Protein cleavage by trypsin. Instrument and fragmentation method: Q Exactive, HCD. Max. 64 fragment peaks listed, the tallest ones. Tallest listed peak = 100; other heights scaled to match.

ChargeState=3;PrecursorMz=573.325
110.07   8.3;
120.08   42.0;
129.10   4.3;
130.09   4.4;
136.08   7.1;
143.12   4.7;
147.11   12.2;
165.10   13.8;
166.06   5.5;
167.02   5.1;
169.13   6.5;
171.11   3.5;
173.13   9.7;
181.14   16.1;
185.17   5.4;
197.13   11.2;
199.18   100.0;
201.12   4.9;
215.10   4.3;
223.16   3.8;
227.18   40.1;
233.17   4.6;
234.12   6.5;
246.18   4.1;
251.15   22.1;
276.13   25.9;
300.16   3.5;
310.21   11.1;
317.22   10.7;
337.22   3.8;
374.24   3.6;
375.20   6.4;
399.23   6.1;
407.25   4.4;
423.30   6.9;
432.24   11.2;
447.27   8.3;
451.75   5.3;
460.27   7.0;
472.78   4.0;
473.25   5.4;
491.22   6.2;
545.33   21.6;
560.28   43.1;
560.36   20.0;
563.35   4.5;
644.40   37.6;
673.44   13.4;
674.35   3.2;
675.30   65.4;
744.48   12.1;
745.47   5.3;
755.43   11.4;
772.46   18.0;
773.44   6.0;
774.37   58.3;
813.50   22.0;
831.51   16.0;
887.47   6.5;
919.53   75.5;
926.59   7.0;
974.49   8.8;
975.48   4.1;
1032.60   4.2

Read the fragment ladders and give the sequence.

From precursor m/z 573.325 and charge 3+, the neutral mass comes to 1716.953 Da.

From a start of water plus a proton (19.018), the y ions read from the C-terminal end:
y1 181.14: +162.12 = R(+6.02)
y3 473.25: +292.11 = maybe E + Y; order not shown
y4 560.28: +87.03 = S
y5 675.30: +115.02 = D
y6 774.37: +99.07 = V
y8 974.49: +200.12 = maybe L/I + S, or T + V; order not shown
What remains between the final y ion and the whole peptide (MH+)? 743.47 = a stretch that the mass alone does not identify

Starting from a proton (1.007), the b series reads from the N-terminus:
b2 251.15: +250.14 = maybe H + L/I; order not shown
b4 447.27: +196.12 = maybe P + V; order not shown
b5 560.36: +113.09 = L/I
b6 673.44: +113.08 = L/I
b7 744.48: +71.04 = A
b8 831.51: +87.03 = S

The complement of y 774.37 lies 113.09 from b 831.51: L/I

Together the steps give (250.14 Da)(196.12 Da)LLASLVDS(292.11 Da)R[+6.0201], with each open stretch written as its mass. L = Leu or Ile.

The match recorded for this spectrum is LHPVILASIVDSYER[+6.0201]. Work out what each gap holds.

Gap 250.14 -> LH (250.143)
Gap 196.12 -> PV (196.121)
Gap 292.11 -> YE (292.106)
The peptide's calculated mass is 1716.951 Da.

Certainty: 99%
Identified fragments: Imm-H = 110.07, Imm-Y = 136.08, y1 = 181.14, a2 = 223.16, b2 = 251.15, int PVI = 310.21, b6 2+ = 337.22, b8-H2O 2+ = 407.25, int PVIL = 423.30, b4 = 447.27, y3 = 473.25, y4 = 560.28, b5 = 560.36, b6 = 673.44, y5 = 675.30, b7 = 744.48, y6 = 774.37, b8-H2O = 813.50, b8 = 831.51, b9-H2O = 926.59, y8 = 974.49